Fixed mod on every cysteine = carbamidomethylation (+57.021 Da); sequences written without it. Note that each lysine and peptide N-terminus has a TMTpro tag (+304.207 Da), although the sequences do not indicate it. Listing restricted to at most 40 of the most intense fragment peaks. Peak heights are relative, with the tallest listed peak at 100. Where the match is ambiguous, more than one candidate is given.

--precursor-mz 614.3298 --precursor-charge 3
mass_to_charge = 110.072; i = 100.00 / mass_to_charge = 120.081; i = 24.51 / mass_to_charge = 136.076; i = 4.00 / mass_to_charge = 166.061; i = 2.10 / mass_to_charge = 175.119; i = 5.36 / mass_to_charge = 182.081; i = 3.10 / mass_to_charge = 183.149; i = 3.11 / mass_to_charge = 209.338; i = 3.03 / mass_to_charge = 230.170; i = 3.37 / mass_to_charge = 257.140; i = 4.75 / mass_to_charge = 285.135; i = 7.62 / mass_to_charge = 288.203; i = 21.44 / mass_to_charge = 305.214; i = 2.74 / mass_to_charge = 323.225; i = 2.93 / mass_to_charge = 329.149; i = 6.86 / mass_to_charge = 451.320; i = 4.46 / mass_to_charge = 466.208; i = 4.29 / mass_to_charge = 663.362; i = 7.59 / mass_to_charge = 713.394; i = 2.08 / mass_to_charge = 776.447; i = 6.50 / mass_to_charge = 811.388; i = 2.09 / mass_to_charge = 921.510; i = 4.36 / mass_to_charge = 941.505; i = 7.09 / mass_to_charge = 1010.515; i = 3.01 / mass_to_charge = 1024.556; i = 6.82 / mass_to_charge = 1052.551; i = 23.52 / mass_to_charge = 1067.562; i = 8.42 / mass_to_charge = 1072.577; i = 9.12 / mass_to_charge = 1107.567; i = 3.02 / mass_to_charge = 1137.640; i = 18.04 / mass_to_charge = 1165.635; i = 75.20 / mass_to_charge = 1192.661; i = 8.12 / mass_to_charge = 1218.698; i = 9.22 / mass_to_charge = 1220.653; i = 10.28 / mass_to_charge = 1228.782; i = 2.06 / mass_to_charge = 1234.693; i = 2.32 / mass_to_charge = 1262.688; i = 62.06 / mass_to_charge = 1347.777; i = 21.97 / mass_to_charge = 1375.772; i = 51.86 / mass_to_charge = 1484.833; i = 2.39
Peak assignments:
m/z 182.081: y1
m/z 329.149: y2
m/z 466.208: y3
m/z 921.510: b5
m/z 1052.551: b6
m/z 1165.635: b7
m/z 1262.688: b8
m/z 1375.772: b9
m/z 1024.556: a6
m/z 1137.640: a7
m/z 1234.693: a8
m/z 1347.777: a9
m/z 257.140: internal-HF-CO
m/z 285.135: internal-HF
m/z 110.072: immonium H
m/z 120.081: immonium F
m/z 136.076: immonium Y
m/z 305.214: intact tag
Putative peptide: ARPEYMLPIHFY
Certainty: 99%
Close rivals: none
Modifications: only the fixed ones; Error: +0.5 ppm; Explained intensity: 77%; Bond coverage: 7 of 11; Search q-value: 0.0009; Species: Python bivittatus; Cleavage: one end was not made by the enzyme

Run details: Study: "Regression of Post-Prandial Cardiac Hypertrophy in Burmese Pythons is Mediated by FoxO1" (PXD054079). Organism: Python bivittatus. Experimental condition: material: heart ventricle tissue; mixed: pooled feeding timepoints (TMT multiplex). Protease: trypsin. The measurements were made on Q Exactive HF-X. Multiply charged fragments may be listed at their singly charged m/z, since the data were charge-deconvoluted.